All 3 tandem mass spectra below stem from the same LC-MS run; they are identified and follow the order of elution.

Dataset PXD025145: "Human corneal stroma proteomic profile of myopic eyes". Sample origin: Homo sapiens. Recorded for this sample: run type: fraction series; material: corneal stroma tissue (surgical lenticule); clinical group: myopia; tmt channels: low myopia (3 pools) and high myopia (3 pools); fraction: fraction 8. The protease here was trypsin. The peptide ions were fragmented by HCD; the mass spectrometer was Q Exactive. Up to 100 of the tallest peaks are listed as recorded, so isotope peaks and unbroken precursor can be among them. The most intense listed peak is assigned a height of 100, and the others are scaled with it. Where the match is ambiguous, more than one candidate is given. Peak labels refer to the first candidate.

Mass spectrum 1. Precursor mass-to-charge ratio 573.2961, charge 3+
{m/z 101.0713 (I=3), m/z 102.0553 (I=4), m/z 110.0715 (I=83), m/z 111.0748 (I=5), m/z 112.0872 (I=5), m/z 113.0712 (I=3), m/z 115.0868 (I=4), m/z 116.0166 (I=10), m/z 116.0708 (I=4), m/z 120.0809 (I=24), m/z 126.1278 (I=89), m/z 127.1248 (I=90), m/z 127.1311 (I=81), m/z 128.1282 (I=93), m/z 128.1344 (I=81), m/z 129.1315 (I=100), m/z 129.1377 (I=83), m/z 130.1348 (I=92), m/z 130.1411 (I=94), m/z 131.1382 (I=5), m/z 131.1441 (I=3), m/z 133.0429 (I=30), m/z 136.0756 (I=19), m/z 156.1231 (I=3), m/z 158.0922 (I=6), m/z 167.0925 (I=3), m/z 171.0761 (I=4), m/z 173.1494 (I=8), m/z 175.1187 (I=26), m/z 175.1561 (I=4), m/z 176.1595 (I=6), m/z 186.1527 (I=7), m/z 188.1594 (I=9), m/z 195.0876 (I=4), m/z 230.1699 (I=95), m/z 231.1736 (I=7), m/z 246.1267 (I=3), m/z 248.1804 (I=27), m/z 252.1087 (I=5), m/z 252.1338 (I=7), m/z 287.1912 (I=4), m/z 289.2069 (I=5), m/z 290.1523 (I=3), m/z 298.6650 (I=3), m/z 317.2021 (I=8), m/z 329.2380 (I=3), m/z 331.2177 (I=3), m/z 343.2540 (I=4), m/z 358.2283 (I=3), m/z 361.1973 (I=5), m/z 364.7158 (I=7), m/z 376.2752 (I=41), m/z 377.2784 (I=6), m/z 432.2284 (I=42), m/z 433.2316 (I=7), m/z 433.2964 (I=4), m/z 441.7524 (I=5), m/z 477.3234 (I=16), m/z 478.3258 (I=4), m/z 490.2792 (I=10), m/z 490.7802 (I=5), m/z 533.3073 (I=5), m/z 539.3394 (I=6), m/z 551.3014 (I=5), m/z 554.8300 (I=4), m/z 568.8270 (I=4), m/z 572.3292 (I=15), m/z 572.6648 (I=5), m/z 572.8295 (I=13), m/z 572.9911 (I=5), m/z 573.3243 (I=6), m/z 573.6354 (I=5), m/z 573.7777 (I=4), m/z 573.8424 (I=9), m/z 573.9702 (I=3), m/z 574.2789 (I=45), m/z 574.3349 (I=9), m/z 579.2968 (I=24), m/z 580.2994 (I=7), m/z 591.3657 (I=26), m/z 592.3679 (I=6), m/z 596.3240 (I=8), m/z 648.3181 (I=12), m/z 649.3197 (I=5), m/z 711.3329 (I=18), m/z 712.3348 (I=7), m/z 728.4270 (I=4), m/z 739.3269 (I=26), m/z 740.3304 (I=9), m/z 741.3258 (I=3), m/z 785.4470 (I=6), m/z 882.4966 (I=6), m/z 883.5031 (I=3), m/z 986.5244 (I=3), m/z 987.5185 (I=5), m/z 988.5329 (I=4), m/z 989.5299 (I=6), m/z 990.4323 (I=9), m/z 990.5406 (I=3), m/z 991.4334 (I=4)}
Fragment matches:
y1 +K[TMT6plex]: 376.2752
y2 +T: 477.3234
y3 +N: 591.3657
y4 +H: 728.4270
y4²⁺: 364.7158
y5 +G: 785.4470
y6 +P: 882.4966
y6²⁺: 441.7524
y7²⁺ +P: 490.2792
b1 +[TMT6plex]-S: 317.2021
b2 +D: 432.2284
b3 +F: 579.2968
b4 +C[Carbamidomethyl]: 739.3269
a1: 289.2069
a3: 551.3014
a4: 711.3329
int GH-CO: 167.0925
int GH: 195.0876
int HN: 252.1087
int PPG: 252.1338
immonium H: 110.0715
immonium F: 120.0809
immonium C(cam): 133.0429
intact tag: 230.1699
reporter: 126.1278
reporter: 127.1248
reporter: 127.1311
reporter: 128.1282
reporter: 128.1344
reporter: 129.1315
reporter: 129.1377
reporter: 130.1348
reporter: 130.1411
reporter: 131.1382
reporter: 131.1441
immonium H iso1: 111.0748
intact tag iso1: 231.1736
y1 iso1: 377.2784
b2 iso1: 433.2316
y2 iso1: 478.3258
y7²⁺ iso1: 490.7802
b3 iso1: 580.2994
y3 iso1: 592.3679
a4 iso1: 712.3348
b4 iso1: 740.3304
y6 iso1: 883.5031
Possible peptides:
1. [TMT6plex]-SDFC[Carbamidomethyl]PPGHNTK[TMT6plex] (0.99)

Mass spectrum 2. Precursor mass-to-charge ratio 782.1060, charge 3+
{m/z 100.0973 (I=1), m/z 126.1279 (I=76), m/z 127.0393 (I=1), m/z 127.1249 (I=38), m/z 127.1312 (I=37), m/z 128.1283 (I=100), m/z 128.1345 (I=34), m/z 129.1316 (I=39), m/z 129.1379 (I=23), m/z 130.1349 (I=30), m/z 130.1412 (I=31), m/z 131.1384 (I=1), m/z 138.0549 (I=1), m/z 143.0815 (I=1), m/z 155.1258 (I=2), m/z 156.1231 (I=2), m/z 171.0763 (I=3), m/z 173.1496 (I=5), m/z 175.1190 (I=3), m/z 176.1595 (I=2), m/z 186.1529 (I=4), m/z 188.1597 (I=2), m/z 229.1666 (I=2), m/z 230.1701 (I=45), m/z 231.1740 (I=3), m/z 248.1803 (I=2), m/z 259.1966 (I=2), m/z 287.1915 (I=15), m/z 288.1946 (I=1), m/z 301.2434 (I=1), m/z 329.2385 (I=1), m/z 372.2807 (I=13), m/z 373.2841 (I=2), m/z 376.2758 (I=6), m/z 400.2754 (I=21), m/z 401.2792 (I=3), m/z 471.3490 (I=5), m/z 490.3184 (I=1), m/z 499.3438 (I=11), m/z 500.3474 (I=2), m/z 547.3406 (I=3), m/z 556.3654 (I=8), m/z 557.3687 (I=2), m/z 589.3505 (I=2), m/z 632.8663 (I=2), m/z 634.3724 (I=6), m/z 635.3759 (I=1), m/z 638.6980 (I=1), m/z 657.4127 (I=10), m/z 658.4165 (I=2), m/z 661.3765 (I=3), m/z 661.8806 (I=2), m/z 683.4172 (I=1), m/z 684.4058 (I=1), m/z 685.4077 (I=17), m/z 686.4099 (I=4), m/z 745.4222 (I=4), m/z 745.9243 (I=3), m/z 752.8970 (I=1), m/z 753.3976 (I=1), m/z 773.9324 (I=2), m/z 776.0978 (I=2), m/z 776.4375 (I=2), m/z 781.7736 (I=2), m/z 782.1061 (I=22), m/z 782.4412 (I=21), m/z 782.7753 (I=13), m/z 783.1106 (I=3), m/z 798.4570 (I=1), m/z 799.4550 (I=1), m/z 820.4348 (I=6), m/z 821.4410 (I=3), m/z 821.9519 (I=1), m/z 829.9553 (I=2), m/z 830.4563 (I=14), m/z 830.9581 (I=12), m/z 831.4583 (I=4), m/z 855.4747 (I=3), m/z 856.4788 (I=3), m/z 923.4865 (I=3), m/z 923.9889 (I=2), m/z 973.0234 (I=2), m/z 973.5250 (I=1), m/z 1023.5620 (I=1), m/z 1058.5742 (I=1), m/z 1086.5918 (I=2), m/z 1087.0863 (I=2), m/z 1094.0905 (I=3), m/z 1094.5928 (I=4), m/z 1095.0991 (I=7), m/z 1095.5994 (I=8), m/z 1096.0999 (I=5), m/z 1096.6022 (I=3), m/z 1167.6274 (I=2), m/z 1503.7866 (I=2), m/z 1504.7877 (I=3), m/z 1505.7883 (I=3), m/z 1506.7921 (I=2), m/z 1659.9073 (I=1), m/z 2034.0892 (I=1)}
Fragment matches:
y1 +K[TMT6plex]: 376.2758
y2 +N: 490.3184
y3 +G: 547.3406
y4 +S: 634.3724
y6 +GE: 820.4348
y7²⁺ +K[TMT6plex]: 589.3505
y8²⁺ +S: 632.8663
y9²⁺ +G: 661.3765
y11²⁺ +PA: 745.4222
y12²⁺ +G: 773.9324
y13 +P[Oxidation]: 1659.9073
y13²⁺: 830.4563
y15²⁺ +GE: 923.4865
y16²⁺ +V: 973.0234
b1 +[TMT6plex]-G: 287.1915
b2 +L: 400.2754
b3 +V: 499.3438
b4 +G: 556.3654
b5 +E: 685.4077
b6 +P[Oxidation]: 798.4570
b7 +G: 855.4747
b9 +PA: 1023.5620
b11 +GS: 1167.6274
a1: 259.1966
a2: 372.2807
a3: 471.3490
a5: 657.4127
p-H2O³⁺: 776.0978
p³⁺: 782.1061
int P[Oxidation]G-CO: 143.0815
int P[Oxidation]G: 171.0763
intact tag: 230.1701
reporter: 126.1279
reporter: 127.1249
reporter: 127.1312
reporter: 128.1283
reporter: 128.1345
reporter: 129.1316
reporter: 129.1379
reporter: 130.1349
reporter: 130.1412
reporter: 131.1384
intact tag iso1: 231.1740
b1 iso1: 288.1946
a2 iso1: 373.2841
b2 iso1: 401.2792
b3 iso1: 500.3474
b4 iso1: 557.3687
y4 iso1: 635.3759
a5 iso1: 658.4165
y9²⁺ iso1: 661.8806
b5 iso1: 686.4099
y11²⁺ iso1: 745.9243
p-H2O³⁺ iso1: 776.4375
p³⁺ iso1: 782.4412
p³⁺ iso2: 782.7753
p³⁺ iso3: 783.1106
y6 iso1: 821.4410
y13²⁺ iso1: 830.9581
y13²⁺ iso2: 831.4583
b7 iso1: 856.4788
y15²⁺ iso1: 923.9889
y16²⁺ iso1: 973.5250
Possible peptides:
1. [TMT6plex]-GLVGEP[Oxidation]GPAGSK[TMT6plex]GESGNK[TMT6plex] (0.90)

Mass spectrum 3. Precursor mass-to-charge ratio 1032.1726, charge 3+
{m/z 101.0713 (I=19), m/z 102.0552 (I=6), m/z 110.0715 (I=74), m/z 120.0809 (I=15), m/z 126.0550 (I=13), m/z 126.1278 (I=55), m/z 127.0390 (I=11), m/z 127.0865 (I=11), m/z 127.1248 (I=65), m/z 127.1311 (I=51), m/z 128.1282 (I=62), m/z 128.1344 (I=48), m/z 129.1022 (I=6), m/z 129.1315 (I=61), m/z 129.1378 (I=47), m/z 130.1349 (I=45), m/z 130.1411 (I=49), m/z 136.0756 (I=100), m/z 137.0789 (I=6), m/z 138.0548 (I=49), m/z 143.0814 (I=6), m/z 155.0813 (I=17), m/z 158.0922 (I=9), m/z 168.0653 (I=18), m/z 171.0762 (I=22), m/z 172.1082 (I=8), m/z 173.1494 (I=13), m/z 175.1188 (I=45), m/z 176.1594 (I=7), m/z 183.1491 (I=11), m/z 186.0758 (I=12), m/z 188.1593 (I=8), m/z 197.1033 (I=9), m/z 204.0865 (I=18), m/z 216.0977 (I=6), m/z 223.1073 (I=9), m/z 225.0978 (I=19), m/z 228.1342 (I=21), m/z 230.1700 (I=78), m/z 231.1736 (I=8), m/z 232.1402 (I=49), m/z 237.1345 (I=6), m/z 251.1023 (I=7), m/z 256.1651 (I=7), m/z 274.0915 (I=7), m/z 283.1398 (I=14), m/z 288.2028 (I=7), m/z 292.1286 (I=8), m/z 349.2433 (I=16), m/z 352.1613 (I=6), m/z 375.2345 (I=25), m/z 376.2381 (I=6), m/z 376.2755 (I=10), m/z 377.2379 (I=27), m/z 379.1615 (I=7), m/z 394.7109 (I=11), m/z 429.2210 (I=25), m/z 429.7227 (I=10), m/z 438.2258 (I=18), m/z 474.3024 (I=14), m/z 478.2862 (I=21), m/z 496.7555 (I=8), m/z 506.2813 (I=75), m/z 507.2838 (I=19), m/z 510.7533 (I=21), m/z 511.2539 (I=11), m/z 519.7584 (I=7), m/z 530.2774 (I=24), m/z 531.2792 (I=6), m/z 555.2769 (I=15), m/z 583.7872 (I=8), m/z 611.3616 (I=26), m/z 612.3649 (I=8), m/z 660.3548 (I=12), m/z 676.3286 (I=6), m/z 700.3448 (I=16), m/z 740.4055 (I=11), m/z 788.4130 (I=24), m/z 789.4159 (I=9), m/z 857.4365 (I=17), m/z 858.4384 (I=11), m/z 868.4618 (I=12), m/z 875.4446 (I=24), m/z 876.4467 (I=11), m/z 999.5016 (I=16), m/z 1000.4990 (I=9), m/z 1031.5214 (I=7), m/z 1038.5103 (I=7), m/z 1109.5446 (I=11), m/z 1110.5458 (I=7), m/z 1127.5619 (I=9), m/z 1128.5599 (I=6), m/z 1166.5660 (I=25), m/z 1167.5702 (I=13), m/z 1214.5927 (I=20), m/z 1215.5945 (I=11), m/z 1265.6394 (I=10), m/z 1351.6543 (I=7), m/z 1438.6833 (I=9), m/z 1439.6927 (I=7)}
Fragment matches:
y1 +R: 175.1188
y2 +L: 288.2028
y3 +S: 375.2345
y4 +V: 474.3024
y5 +H: 611.3616
y6 +E: 740.4055
y7 +Q: 868.4618
y8 +M: 999.5016
y9 +Q: 1127.5619
y10 +S: 1214.5927
y11 +H: 1351.6543
y11²⁺: 676.3286
y12 +S: 1438.6833
b1 +[TMT6plex]-F: 377.2379
b2 +E: 506.2813
b4 +PG: 660.3548
b5 +Q: 788.4130
b6 +S: 875.4446
b7 +Y: 1038.5103
b8 +A: 1109.5446
b9 +G: 1166.5660
b10 +V: 1265.6394
y1-NH3: 158.0922
y9-H2O²⁺: 555.2769
b6-H2O: 857.4365
a1: 349.2433
a2: 478.2862
int PG-CO: 127.0865
int PG: 155.0813
int SH-CO: 197.1033
int QS: 216.0977
int SY-CO: 223.1073
int SH: 225.0978
int VQ: 228.1342
int HV: 237.1345
int SY: 251.1023
int GVV: 256.1651
int PGQ: 283.1398
int QY: 292.1286
int QSY: 379.1615
immonium Q: 101.0713
immonium E: 102.0552
immonium H: 110.0715
immonium F: 120.0809
immonium Y: 136.0756
intact tag: 230.1700
reporter: 126.1278
reporter: 127.1248
reporter: 127.1311
reporter: 128.1282
reporter: 128.1344
reporter: 129.1315
reporter: 129.1378
reporter: 130.1349
reporter: 130.1411
immonium Y iso1: 137.0789
intact tag iso1: 231.1736
y3 iso1: 376.2381
b2 iso1: 507.2838
y5 iso1: 612.3649
b5 iso1: 789.4159
b6-H2O iso1: 858.4384
b6 iso1: 876.4467
y8 iso1: 1000.4990
b8 iso1: 1110.5458
y9 iso1: 1128.5599
b9 iso1: 1167.5702
y10 iso1: 1215.5945
y12 iso1: 1439.6927
Possible peptides:
1. [TMT6plex]-FEPGQSYAGVVQYSHSQMQEHVSLR isolated at M+1 (0.98)